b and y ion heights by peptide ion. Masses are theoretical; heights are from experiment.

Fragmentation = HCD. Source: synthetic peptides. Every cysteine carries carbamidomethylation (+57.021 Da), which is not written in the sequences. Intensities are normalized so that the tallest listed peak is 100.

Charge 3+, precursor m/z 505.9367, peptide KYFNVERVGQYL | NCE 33
132.1019/74.95 <y1>
292.1656/9.74 <b2>
295.1652/26.59 <y2>
439.2340/8.31 <b3>
469.2481/12.28 <b7^2+>
482.2665/0.95 <y8^2+>
518.7823/6.77 <b8^2+>
547.2931/19.73 <b9^2+>
553.2769/9.38 <b4>
611.3224/100.00 <b10^2+>
652.3453/4.70 <b5>
692.8541/16.56 <b11^2+>
735.4148/3.09 <y6>
781.3879/1.40 <b6>
864.4574/3.92 <y7>
937.4890/1.53 <b7>
1221.6375/5.36 <b10>

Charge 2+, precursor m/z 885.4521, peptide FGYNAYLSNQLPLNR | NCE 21
175.1190/5.28 <y1>
289.1619/4.49 <y2>
368.1605/2.28 <b3>
402.2459/2.27 <y3>
482.2034/4.74 <b4>
499.2987/100.00 <y4>
553.2405/10.41 <b5>
609.3355/1.81 <y10^2+>
612.3828/17.68 <y5>
701.8755/1.45 <y12^2+>
716.3038/10.37 <b6>
740.4413/6.14 <y6>
783.4072/4.16 <y13^2+>
811.9179/2.08 <y14^2+>
829.3879/11.65 <b7>
854.4843/14.51 <y7>
916.4199/2.22 <b8>
941.5163/42.46 <y8>
1030.4629/1.97 <b9>
1054.6003/33.94 <y9>
1158.5215/10.15 <b10>
1217.6637/28.52 <y10>
1271.6055/37.08 <b11>
1288.7008/11.36 <y11>
1402.7438/4.34 <y12>
1481.7423/2.69 <b13>
1595.7853/2.46 <b14>

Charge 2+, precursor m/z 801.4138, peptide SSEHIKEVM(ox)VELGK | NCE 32
147.1128/38.75 <y1>
204.1343/66.06 <y2>
317.2183/44.65 <y3>
441.1729/100.00 <b4>
529.2527/19.37 <b9^2+>
554.2569/64.55 <b5>
649.8605/24.95 <y11^2+>
910.4629/20.31 <b8>
1048.5707/43.12 <y9>
1161.6548/23.99 <y10>

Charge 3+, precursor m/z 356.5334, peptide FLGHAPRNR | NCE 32
175.1190/45.56 <y1>
271.6615/8.28 <y4^2+>
289.1619/5.92 <y2>
307.1801/10.06 <y5^2+>
375.7095/16.10 <y6^2+>
404.2202/100.00 <y7^2+>
460.7623/49.37 <y8^2+>
542.3157/11.76 <y4>
613.3528/9.59 <y5>

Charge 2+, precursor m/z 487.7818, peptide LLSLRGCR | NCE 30
175.1190/100.00 <y1>
227.1754/56.98 <b2>
314.2074/30.03 <b3>
374.6978/24.10 <y6^2+>
392.1711/27.10 <y3>
431.2398/22.63 <y7^2+>
583.3926/13.59 <b5>
748.3882/20.51 <y6>
800.4447/20.65 <b7>

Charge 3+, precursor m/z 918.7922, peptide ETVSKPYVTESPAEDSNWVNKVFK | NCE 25
147.1128/6.61 <y1>
231.0975/6.43 <b2>
294.1812/15.06 <y2>
330.1660/7.38 <b3>
393.2496/5.20 <y3>
417.1980/13.66 <b4>
460.7713/1.95 <y7^2+>
521.3446/3.56 <y4>
545.2930/10.44 <b5>
561.3087/8.26 <y9^2+>
567.7875/1.77 <b10^2+>
611.3035/2.51 <b11^2+>
618.8222/4.35 <y10^2+>
635.3875/7.94 <y5>
642.3457/2.00 <b6>
683.3435/3.60 <y11^2+>
695.3484/1.74 <b13^2+>
734.4559/6.62 <y6>
759.8698/2.12 <b14^2+>
767.3884/25.44 <y13^2+>
805.4091/4.22 <b7>
810.9045/13.23 <y14^2+>
875.4258/4.03 <y15^2+>
904.4775/11.80 <b8>
925.9496/9.18 <y16^2+>
975.4838/5.38 <y17^2+>
1005.5251/2.43 <b9>
1010.9604/2.37 <b18^2+>
1034.5781/3.37 <y8>
1057.0155/3.27 <y18^2+>
1105.5419/100.00 <y19^2+>
1121.6102/5.06 <y9>
1134.5677/5.05 <b10>
1169.5894/4.54 <y20^2+>
1181.5635/1.95 <b21^2+>
1213.1053/11.32 <y21^2+>
1221.5997/11.29 <b11>
1231.0978/5.98 <b22^2+>
1236.6372/7.62 <y10>
1262.6395/1.78 <y22^2+>
1304.6320/2.71 <b23^2+>
1365.6797/2.49 <y11>
1389.6897/2.32 <b13>
1436.7168/2.77 <y12>
1533.7697/8.83 <y13>
1620.8016/3.19 <y14>

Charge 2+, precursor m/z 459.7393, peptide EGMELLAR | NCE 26
175.1190/36.08 <y1>
187.0713/5.18 <b2>
246.1561/68.12 <y2>
318.1118/4.90 <b3>
359.2401/100.00 <y3>
366.7073/5.89 <y6^2+>
472.3242/94.68 <y4>
601.3668/72.75 <y5>
732.4073/17.80 <y6>
789.4287/12.72 <y7>